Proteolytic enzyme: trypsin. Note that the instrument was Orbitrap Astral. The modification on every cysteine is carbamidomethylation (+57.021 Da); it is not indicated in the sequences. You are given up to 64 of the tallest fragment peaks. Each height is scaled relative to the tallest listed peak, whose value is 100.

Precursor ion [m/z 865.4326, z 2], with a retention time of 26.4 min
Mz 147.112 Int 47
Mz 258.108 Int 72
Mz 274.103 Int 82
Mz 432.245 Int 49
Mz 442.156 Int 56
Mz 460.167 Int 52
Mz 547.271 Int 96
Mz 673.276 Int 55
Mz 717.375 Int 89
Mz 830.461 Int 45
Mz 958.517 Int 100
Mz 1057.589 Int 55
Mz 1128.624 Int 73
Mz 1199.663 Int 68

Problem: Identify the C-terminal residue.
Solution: That is lysine (K).

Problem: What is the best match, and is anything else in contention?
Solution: ADSADAAAVQLAVDDAVK (confidence 0.99)

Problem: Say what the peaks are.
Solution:
y1 147.112
y4 432.245
y5 547.271
y7 717.375
y8 830.461
y9 958.517
y10 1057.589
y11 1128.624
y12 1199.663
b3 274.103
b5 460.167
b8 673.276
b5-H2O 442.156
ADA internal 258.108

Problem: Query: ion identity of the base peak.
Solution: Ion: y9. m/z: 958.517. Corresponds to the last 9 residues (QLAVDDAVK), charge 1+.

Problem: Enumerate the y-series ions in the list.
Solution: y1, y4, y5, y7, y8, y9, y10, y11 and y12.

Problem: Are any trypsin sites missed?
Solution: The peptide contains none.